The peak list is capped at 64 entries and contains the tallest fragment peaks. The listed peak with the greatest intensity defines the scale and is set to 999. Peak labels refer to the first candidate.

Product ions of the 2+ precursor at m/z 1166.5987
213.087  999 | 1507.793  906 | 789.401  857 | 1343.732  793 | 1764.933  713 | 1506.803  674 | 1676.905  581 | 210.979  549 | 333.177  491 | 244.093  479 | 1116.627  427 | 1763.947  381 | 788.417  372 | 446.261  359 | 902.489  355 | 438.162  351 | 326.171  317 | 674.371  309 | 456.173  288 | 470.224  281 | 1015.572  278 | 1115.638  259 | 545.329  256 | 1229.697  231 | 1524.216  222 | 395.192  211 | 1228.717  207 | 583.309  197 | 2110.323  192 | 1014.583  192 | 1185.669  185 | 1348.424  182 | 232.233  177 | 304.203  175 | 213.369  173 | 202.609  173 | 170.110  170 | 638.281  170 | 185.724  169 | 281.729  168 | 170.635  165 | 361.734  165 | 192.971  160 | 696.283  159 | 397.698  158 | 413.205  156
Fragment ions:
mz,ion
333.177,y3 +GEK
446.261,y4 +L
545.329,y5 +V
674.371,y6 +E
788.417,y7 +N
1014.583,y9 +LL
1115.638,y10 +T
1228.717,y11 +L
1343.732,y12 +D
1506.803,y13 +Y
1676.905,y15 +GI
1763.947,y16 +S
244.093,b2 +EN
456.173,b4 +PD
438.162,b4-H2O
638.281,b6-H2O
696.283,b7-NH3
213.087,internal PD
326.171,internal PDL
413.205,internal PDLS
470.224,internal PDLSG
583.309,internal PDLSGI
1507.793,y13 M+1
Potential peptides:
- ENPDLSGIYDLTLLNEVLGEK - 99%
Calculated monoisotopic mass: 2331.1846 Da; Matched intensity: 59%; Backbone bonds with an ion: 14 of 20; From protein: ABC uptake transporter, substrate-binding protein (NVIE_024150, A0A060HND3); Observed mass: 2331.183 Da; Order not fixed by the main ion series: E1-N2, P3-D4, G7-I8, G19-K21

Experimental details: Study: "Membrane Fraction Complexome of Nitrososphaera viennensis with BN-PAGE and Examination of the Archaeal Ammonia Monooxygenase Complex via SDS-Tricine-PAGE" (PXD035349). The sample is from Nitrososphaera viennensis EN76. Sample conditions: strain: EN76; material: membrane fraction; medium: freshwater medium with ammonium chloride and pyruvate; setting: continuous bioreactor culture; extract: n-dodecyl-beta-D-maltoside solubilised membrane proteins, gel bands. Digestion was done with trypsin. Analysis was carried out on Q Exactive HF. The peak lists were processed by MaxQuant, which moves fragments of known charge to their 1+ m/z.